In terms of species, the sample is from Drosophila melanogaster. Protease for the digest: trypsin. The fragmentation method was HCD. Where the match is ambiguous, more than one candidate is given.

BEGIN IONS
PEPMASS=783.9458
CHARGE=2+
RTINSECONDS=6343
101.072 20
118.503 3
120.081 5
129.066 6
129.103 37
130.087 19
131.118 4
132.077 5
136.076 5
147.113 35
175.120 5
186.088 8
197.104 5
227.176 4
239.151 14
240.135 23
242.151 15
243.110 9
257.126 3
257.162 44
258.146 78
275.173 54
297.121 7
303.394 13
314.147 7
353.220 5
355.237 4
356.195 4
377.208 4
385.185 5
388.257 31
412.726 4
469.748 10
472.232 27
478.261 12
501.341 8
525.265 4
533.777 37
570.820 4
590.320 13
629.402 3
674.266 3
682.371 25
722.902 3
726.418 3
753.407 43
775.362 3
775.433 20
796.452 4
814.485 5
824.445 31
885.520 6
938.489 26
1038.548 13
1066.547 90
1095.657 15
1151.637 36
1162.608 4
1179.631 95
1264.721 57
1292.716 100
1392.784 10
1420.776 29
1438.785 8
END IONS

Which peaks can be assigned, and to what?
| m/z | ion |
|---|---|
| 147.113 | y1 |
| 275.173 | y2 |
| 388.257 | y3 |
| 501.341 | y4 |
| 629.402 | y5 |
| 814.485 | y7 |
| 885.520 | y8 |
| 1095.657 | y10 |
| 472.232 | b4 |
| 682.371 | b6 |
| 753.407 | b7 |
| 377.208 | b7++ |
| 824.445 | b8 |
| 412.726 | b8++ |
| 938.489 | b9 |
| 469.748 | b9++ |
| 1066.547 | b10 |
| 533.777 | b10++ |
| 1179.631 | b11 |
| 590.320 | b11++ |
| 1292.716 | b12 |
| 1420.776 | b13 |
| 129.103 | y1-H2O |
| 130.087 | y1-NH3 |
| 257.162 | y2-H2O |
| 258.146 | y2-NH3 |
| 726.418 | y6-NH3 |
| 525.265 | b10-NH3++ |
| 1162.608 | b11-NH3 |
| 796.452 | a8 |
| 1038.548 | a10 |
| 1151.637 | a11 |
| 1264.721 | a12 |
| 1392.784 | a13 |
| 775.433 | p-NH3++ |
| 186.088 | int(AN) |
| 227.176 | int(LI) |
| 242.151 | int(QL) |
| 243.110 | int(NQ) |
| 257.126 | int(AAN) |
| 314.147 | int(ANQ) |
| 353.220 | int(PLAA) |
| 355.237 | int(QLI) |
| 356.195 | int(NQL) |
| 385.185 | int(AANQ) |
| 101.072 | immonium Q |
| 120.081 | immonium F |

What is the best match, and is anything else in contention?
1. [Gln->pyro-Glu]-QFGRPLAANQLIQK (confidence 0.99)

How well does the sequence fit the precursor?
Since the calculated m/z is 783.9412, the error works out to +5.9 ppm.

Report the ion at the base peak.
The identity of the m/z 1292.716 peak is b12: the first 12 residues (QFGRPLAANQLI), charge 1+.

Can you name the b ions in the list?
b4, b6, b7, b8, b9, b10, b11, b12 and b13.

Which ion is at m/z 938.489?
m/z 938.489 is b9: the first 9 residues (QFGRPLAAN), charge 1+.